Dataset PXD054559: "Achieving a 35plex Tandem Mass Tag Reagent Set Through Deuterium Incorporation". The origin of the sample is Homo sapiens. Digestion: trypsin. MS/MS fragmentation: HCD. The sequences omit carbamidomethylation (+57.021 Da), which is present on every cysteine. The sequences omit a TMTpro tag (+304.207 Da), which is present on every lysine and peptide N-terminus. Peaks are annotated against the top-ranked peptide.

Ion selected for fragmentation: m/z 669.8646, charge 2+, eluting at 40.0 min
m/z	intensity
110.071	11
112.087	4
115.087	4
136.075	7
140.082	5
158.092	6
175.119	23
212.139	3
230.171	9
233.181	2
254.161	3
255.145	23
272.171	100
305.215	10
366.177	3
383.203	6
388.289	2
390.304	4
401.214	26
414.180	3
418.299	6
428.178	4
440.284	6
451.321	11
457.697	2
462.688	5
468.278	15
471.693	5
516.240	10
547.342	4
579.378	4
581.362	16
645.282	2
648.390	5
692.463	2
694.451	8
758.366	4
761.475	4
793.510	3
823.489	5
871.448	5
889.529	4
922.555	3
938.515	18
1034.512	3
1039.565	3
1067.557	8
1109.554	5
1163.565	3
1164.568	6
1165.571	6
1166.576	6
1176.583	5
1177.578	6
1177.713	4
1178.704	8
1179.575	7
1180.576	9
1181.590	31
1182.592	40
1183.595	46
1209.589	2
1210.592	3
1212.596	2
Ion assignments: 272.17: y2, 401.21: y3, 175.12: y1, 255.15: y2-17, 938.52: b5, 581.36: b2, 468.28: b1, 305.22: intact tag, 516.24: y4, 694.45: b3, 1067.56: b6, 136.08: imm(Y), 440.28: a1, 383.20: y3-18, 158.09: y1-17, 871.45: y7, 823.49: b4, 112.09: imm(R-17), 758.37: y6, 1039.57: a6, 254.16: y2-18, 645.28: y5
Suggested sequence: YLLEDEPR [0.99]
Monoisotopic mass: 1337.7152 Da
Matched intensity: 51%
Protein: RPA-related protein RADX (RADX, Q6NSI4)
Protein positions: 77-84
Species: Homo sapiens
Precursor neutral mass: 1337.715 Da
Order not fixed by the main ion series: none